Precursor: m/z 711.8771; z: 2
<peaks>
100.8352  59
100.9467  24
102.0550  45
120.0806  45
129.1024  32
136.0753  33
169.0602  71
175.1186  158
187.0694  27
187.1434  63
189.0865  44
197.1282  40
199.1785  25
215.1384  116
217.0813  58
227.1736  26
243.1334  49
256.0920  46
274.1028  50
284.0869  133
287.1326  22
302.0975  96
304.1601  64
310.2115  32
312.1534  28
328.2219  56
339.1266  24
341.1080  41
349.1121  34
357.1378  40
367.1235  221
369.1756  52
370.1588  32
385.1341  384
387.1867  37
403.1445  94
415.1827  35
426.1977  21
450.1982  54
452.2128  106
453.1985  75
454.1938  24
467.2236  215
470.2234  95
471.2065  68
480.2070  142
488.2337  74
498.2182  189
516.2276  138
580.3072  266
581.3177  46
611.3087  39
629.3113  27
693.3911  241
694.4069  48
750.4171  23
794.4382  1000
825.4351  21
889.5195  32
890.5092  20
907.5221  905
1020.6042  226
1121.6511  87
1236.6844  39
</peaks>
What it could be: {"EGDTLITLIYER": "99%"}
Chemical formula: C63H103N15O22 | Mass error: -0.4 ppm | Explained intensity: 78% | Bonds covered: 10 of 11 | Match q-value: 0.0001 | Protein: DNA-directed RNA polymerase subunit beta'' (rpoC2, P06274) | Taxon: Marchantia polymorpha | Observed mass: 1421.740 Da | Residues whose order the peaks leave open: E1-G2
Peak identities:
m/z 102.0550: a(1)
m/z 136.0753: Imm-Y
m/z 169.0602: b(2)-H2O
m/z 175.1186: y(1)
m/z 187.0694: b(2)
m/z 187.1434: internal TL-CO
m/z 189.0865: internal DT-CO
m/z 197.1282: internal TL-H2O
m/z 199.1785: internal LI-CO
m/z 215.1384: internal TL
m/z 217.0813: internal DT
m/z 227.1736: internal LI
m/z 274.1028: a(3)
m/z 284.0869: b(3)-H2O
m/z 287.1326: y(2)-NH3
m/z 302.0975: b(3)
m/z 304.1601: y(2)
m/z 310.2115: internal TLI-H2O
m/z 328.2219: internal TLI
m/z 385.1341: b(4)-H2O
m/z 387.1867: internal GDTL
m/z 403.1445: b(4)
m/z 450.1982: y(3)-NH3
m/z 467.2236: y(3)
m/z 488.2337: a(5)
m/z 498.2182: b(5)-H2O
m/z 516.2276: b(5)
m/z 580.3072: y(4)
m/z 629.3113: b(6)
m/z 693.3911: y(5)
m/z 794.4382: y(6)
m/z 825.4351: b(8)-H2O
m/z 889.5195: y(7)-H2O
m/z 907.5221: y(7)
m/z 1020.6042: y(8)
m/z 1121.6511: y(9)
m/z 1236.6844: y(10)

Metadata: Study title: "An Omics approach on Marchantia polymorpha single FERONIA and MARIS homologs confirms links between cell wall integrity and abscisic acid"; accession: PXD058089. Species of origin: Marchantia polymorpha. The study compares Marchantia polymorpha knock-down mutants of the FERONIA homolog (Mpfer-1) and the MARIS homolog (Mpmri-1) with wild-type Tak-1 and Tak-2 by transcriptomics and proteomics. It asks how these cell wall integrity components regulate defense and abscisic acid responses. Conditions of this sample: run type: fraction series; material: thallus with rhizoids; pooled conditions: Tak-1, Tak-2, Mpfer-1, Mpmri-1; extract: strong cation exchange fractionation; fraction: SCX fraction 7. The protease here was trypsin. MS instrument: Q Exactive Plus | fragmentation: HCD.